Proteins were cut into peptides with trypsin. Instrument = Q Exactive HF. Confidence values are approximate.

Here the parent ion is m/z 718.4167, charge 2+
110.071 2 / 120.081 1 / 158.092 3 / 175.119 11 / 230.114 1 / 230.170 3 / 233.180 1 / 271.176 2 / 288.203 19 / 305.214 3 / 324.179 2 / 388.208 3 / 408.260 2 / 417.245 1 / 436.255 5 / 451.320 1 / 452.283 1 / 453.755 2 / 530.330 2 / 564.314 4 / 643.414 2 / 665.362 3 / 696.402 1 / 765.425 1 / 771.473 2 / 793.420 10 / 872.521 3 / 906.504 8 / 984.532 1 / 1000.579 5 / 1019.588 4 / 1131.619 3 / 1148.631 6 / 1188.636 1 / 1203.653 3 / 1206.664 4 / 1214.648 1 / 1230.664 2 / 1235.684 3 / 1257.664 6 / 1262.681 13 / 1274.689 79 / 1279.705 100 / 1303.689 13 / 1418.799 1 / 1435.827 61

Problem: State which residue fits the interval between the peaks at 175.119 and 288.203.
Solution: The distance between the peaks is 113.084, which fits the residue mass of leucine or isoleucine (L/I), 113.084.

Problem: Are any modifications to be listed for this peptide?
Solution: Yes. Modification entry: a TMTpro tag on the N-terminus.

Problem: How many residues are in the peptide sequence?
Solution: 9 residues in total.

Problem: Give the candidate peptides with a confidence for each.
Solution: [TMTpro]-MQTQLLELR (0.99)

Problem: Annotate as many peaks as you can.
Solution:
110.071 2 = unassigned / 120.081 1 = unassigned / 158.092 3 = y(1)-NH3 / 175.119 11 = y(1) / 230.114 1 = unassigned / 230.170 3 = unassigned / 233.180 1 = unassigned / 271.176 2 = y(2)-NH3 / 288.203 19 = y(2) / 305.214 3 = intact tag / 324.179 2 = unassigned / 388.208 3 = unassigned / 408.260 2 = a(1) / 417.245 1 = y(3) / 436.255 5 = b(1) / 451.320 1 = unassigned / 452.283 1 = unassigned / 453.755 2 = unassigned / 530.330 2 = y(4) / 564.314 4 = b(2) / 643.414 2 = y(5) / 665.362 3 = b(3) / 696.402 1 = unassigned / 765.425 1 = a(4) / 771.473 2 = y(6) / 793.420 10 = b(4) / 872.521 3 = y(7) / 906.504 8 = b(5) / 984.532 1 = unassigned / 1000.579 5 = y(8) / 1019.588 4 = b(6) / 1131.619 3 = unassigned / 1148.631 6 = b(7) / 1188.636 1 = unassigned / 1203.653 3 = unassigned / 1206.664 4 = unassigned / 1214.648 1 = unassigned / 1230.664 2 = unassigned / 1235.684 3 = unassigned / 1257.664 6 = unassigned / 1262.681 13 = unassigned / 1274.689 79 = unassigned / 1279.705 100 = unassigned / 1303.689 13 = unassigned / 1418.799 1 = unassigned / 1435.827 61 = p

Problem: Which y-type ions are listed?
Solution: y1, y2, y3, y4, y5, y6, y7 and y8.

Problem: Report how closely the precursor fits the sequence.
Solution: Expected m/z 718.4167; deviation -0.1 ppm.

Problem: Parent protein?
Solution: GRIP1-associated protein 1 (Gripap1, Q9JHZ4), residues 13 to 21.